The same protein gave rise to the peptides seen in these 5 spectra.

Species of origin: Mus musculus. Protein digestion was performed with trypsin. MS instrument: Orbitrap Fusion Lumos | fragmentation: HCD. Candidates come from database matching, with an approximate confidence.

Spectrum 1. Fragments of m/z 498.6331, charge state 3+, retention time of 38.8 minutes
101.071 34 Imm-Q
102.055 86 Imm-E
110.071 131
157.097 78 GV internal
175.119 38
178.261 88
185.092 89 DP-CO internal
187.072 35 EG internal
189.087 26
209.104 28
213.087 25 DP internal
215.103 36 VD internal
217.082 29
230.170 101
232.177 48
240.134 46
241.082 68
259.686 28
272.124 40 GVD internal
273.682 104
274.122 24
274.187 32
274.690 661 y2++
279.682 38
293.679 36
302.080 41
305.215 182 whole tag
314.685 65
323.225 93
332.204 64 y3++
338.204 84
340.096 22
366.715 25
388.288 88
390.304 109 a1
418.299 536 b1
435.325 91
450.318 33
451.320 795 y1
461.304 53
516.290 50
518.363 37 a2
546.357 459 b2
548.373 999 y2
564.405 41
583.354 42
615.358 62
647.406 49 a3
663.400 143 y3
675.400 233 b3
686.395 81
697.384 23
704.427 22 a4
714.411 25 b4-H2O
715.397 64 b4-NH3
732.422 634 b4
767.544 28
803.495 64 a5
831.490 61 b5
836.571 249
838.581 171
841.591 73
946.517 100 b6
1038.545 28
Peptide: [TMTpro]-LQEGVDPK[TMTpro]
Confidence: secure, 99%
Lower-ranked matches: none in contention

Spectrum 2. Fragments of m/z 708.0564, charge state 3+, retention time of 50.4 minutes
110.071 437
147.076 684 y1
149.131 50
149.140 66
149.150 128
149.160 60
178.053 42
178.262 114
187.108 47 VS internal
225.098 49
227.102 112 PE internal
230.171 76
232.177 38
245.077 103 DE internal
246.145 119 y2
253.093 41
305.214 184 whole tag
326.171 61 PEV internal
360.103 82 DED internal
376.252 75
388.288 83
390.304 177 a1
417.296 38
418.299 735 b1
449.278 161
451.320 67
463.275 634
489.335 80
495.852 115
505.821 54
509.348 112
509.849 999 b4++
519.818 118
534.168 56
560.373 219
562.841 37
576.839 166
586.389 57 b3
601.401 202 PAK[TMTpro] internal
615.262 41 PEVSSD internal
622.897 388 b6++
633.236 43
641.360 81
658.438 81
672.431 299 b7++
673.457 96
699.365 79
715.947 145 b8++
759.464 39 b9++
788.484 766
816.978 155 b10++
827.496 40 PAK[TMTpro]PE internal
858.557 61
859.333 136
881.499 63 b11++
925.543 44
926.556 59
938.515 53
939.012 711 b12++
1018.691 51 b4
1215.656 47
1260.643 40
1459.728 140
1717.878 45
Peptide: [TMTpro]-LPAK[TMTpro]PEVSSDEDVQ
Confidence: secure, 99%
Lower-ranked matches: none in contention

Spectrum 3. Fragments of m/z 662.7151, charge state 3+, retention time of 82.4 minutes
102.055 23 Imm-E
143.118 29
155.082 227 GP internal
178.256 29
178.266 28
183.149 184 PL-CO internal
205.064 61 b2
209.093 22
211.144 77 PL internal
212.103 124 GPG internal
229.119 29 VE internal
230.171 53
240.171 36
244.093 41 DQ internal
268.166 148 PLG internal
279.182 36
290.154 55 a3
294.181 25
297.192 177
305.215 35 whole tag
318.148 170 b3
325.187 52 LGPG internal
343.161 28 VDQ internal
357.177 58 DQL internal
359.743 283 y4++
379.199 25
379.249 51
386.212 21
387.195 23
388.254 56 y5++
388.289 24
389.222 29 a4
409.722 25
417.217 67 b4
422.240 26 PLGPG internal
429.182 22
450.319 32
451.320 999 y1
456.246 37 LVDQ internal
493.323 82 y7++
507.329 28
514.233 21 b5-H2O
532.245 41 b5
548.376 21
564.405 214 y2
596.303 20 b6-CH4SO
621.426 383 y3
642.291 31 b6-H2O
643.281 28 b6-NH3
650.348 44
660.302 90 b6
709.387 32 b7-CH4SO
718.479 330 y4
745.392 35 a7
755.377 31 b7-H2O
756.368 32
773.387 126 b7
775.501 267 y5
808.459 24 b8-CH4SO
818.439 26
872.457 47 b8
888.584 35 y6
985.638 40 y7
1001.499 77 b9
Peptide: M[Oxidation]GLVDQLVEPLGPGIK[TMTpro]
Confidence: secure, 99%
Lower-ranked matches: none in contention

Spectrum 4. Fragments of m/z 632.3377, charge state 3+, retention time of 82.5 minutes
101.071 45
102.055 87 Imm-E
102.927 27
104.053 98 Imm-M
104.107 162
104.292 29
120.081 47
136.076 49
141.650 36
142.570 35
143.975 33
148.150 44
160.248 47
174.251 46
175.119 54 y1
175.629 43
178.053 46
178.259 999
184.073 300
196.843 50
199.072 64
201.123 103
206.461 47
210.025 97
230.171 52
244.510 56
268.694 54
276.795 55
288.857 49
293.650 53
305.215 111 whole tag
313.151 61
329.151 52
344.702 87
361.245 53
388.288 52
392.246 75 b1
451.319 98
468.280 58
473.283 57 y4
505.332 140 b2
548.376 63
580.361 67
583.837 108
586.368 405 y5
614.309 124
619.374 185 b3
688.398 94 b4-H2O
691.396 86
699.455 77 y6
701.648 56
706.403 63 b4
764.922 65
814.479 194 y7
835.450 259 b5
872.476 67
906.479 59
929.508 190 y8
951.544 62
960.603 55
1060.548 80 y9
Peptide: [TMTpro]-SLNSEMDN[Deamidated]ILANLR
Confidence: secure, 99%
Lower-ranked matches: none in contention

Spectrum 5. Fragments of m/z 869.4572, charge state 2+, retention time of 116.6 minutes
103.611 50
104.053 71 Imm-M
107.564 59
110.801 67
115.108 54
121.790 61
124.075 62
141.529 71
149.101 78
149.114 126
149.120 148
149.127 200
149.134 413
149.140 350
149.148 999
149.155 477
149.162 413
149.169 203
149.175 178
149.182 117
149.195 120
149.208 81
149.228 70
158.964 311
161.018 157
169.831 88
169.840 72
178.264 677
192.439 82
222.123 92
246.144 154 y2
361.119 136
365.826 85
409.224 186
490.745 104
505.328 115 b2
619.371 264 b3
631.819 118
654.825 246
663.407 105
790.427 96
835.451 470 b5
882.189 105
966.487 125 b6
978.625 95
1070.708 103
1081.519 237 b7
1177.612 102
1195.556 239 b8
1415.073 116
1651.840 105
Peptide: [TMTpro]-SLNSEMDNILANL
Confidence: secure, 99%
Lower-ranked matches: none in contention

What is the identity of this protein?
Trifunctional enzyme subunit alpha, mitochondrial (Hadha, Q8BMS1).

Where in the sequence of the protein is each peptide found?
MGLVDQLVEPLGPGIK (215-230), LQEGVDPK (562-569), SLNSEMDNILANL (647-659), SLNSEMDNILANLR (647-660), LPAKPEVSSDEDVQ (661-674).

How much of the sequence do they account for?
Coverage by residue: 52 of 763 (7%).